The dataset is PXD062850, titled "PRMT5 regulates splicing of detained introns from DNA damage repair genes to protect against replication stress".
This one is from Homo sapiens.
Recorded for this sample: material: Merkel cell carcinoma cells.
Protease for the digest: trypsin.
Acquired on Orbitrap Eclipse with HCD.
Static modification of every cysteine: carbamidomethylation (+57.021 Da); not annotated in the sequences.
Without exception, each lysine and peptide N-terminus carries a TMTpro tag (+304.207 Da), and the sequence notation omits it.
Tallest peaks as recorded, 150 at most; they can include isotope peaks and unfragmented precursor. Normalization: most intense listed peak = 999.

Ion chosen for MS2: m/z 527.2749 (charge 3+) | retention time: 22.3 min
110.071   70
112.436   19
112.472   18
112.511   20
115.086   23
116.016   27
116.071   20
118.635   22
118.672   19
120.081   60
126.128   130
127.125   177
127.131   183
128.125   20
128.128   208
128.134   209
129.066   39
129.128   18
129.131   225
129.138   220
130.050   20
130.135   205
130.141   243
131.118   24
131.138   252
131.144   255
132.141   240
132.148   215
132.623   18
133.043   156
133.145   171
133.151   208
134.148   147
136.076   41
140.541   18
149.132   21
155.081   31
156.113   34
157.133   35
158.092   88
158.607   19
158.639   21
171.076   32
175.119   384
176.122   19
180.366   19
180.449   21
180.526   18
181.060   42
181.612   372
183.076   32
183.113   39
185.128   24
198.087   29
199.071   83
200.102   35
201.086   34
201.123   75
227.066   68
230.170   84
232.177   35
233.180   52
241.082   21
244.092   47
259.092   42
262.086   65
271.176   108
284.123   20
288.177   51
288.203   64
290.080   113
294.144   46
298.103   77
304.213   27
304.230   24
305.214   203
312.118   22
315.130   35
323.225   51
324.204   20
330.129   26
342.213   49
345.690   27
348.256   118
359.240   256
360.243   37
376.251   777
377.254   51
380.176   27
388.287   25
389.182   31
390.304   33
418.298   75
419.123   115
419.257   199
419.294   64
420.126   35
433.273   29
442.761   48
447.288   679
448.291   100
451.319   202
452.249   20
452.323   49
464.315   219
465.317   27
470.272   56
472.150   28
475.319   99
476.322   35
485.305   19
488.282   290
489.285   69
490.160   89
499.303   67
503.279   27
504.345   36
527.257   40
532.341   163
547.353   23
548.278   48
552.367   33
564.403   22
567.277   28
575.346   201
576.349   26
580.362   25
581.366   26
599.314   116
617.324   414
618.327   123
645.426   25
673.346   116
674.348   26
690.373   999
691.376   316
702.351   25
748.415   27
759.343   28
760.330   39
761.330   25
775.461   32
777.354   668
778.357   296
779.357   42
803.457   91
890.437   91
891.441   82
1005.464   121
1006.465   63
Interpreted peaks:
mz,ion
126.128,reporter ion
127.125,reporter ion
127.131,reporter ion
128.125,reporter ion
128.128,reporter ion
128.134,reporter ion
129.128,reporter ion
129.131,reporter ion
129.138,reporter ion
130.135,reporter ion
130.141,reporter ion
131.138,reporter ion
131.144,reporter ion
132.141,reporter ion
132.148,reporter ion
133.043,immonium C(cam)
133.145,reporter ion
133.151,reporter ion
134.148,reporter ion
157.133,internal-AL-CO
158.092,y1-NH3
175.119,y1
176.122,y1 13C
183.076,internal-EA-H2O
185.128,internal-AL
200.102,internal-AQ
201.086,internal-EA
241.082,internal-EE-H2O
244.092,internal-QD
259.092,internal-EE
262.086,internal-CE-CO
271.176,y2-NH3
288.203,y2
290.080,internal-CE
305.214,whole tag
312.118,internal-EEA-H2O
315.130,internal-AQD
330.129,internal-EEA
342.213,y3-NH3
348.256,a1
359.240,y3
360.243,y3 13C
376.251,b1
377.254,b1 13C
380.176,y6-H2O++
389.182,y6++
419.123,internal-CEE
419.294,a2
420.126,internal-CEE 13C
447.288,b2
448.291,b2 13C
470.272,y4-H2O
488.282,y4
489.285,y4 13C
490.160,internal-CEEA
547.353,a3
575.346,b3
576.349,b3 13C
599.314,y5-H2O
617.324,y5
618.327,y5 13C
673.346,b4-NH3
674.348,b4-NH3 13C
690.373,b4
691.376,b4 13C
759.343,y6-H2O
760.330,y6-NH3
761.330,y6-NH3 13C
775.461,a5
777.354,y6
778.357,y6 13C
779.357,y6 13C2
803.457,b5
890.437,y7
891.441,y7 13C
1005.464,y8
1006.465,y8 13C
ID: AAQDLCEEALR - very strong, 99%
Calculated monoisotopic mass: 1578.7996 Da
Intensity explained: 76%
Cleavages seen: 10 of 10
Protein match: Pre-mRNA-processing factor 6 (PRPF6, O94906)
Protein's organism: Homo sapiens
Residues whose order the peaks leave open: none